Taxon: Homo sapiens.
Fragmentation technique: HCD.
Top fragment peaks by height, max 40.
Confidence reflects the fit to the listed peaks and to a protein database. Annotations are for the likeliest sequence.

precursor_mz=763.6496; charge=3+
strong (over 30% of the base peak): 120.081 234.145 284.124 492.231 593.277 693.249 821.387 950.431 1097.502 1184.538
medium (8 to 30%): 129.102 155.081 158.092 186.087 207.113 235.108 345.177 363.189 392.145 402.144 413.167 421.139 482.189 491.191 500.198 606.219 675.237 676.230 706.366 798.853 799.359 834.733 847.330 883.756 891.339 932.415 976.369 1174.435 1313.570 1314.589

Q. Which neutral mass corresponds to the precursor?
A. 2287.927 Da, found by subtracting 1.00728 from the m/z and multiplying the difference by 3.

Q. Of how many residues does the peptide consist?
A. 21 residues in total.

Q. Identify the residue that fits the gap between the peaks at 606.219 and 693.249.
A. Taking the difference yields 87.030, in agreement with serine (S), residue mass 87.032.

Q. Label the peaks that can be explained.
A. Imm-F 120.081; y1-H2O 129.102; internal PG 155.081; a2 158.092; b2 186.087; internal SF-CO 207.113; y2 234.145; internal SF 235.108; internal PGE 284.124; y3-H2O 345.177; y3 363.189; internal FED 392.145; b4-H2O 402.144; internal PGEE 413.167; internal SM[+15.9949]AD 421.139; b5 491.191; y4 492.231; internal PGEES 500.198; y5 593.277; b6 606.219; b7-H2O 675.237; b7-NH3 676.230; b7 693.249; y6 706.366; y14++ 798.853; y14++ isotope 799.359; y7 821.387; b9 847.330; y8-H2O 932.415; y8 950.431; b10 976.369; y9 1097.502; b12-H2O 1174.435; y10 1184.538; y11 1313.570

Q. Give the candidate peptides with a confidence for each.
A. NASM[+15.9949]ADSPGEESFEDLTEESK, probability 99%

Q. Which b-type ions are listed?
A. b2, b5, b6, b7, b9 and b10.

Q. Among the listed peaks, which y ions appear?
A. y2, y3, y4, y5, y6, y7, y8, y9, y10, y11 and y14.

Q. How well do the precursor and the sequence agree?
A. We calculate m/z 763.6498, so the error is -0.2 ppm.